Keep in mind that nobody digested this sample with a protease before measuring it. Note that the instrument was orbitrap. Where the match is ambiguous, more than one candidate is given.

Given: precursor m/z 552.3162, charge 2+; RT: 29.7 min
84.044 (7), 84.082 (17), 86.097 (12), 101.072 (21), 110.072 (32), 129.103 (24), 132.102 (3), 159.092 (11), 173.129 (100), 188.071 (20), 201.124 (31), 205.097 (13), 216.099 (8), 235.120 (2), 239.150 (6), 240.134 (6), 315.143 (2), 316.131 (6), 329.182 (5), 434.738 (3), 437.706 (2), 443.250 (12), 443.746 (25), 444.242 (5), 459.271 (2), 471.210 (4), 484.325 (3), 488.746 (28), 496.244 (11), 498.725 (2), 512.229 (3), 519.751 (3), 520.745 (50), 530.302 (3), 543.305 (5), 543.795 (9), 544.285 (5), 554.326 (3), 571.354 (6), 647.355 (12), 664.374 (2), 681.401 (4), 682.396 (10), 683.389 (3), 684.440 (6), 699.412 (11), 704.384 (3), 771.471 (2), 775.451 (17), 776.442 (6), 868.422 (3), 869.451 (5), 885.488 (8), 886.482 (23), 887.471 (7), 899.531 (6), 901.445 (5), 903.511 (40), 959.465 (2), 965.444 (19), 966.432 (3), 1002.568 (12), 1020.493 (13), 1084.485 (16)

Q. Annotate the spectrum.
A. immonium Q-NH3 (84.044), immonium K-NH3 (84.082), immonium Q (101.072), immonium W (159.092), a2 (173.129), b2 (201.124), y1 (205.097), int. SQ (216.099), y2-H2O (315.143), y2-NH3 (316.131), b3 (329.182), y7-H2O^2 (443.250), y7-NH3^2 (443.746), int. VQKK (484.325), precursor-H2O^2 (543.305), precursor-NH3^2 (543.795), y5 (647.355), b6 (684.440), b7 (771.471), y6 (775.451), y7-H2O (885.488), y7-NH3 (886.482), b8 (899.531), y7 (903.511), y8 (1002.568)

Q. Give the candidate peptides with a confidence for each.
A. TVQKKVSQW 0.99

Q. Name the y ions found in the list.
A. y1, y5, y6, y7 and y8.

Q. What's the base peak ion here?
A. It is a2 at m/z 173.129: the first 2 residues (TV), charge 1+, minus CO.

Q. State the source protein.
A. Very-long-chain (3R)-3-hydroxyacyl-CoA dehydratase 3 (HACD3, Q9P035), residues 81 to 89.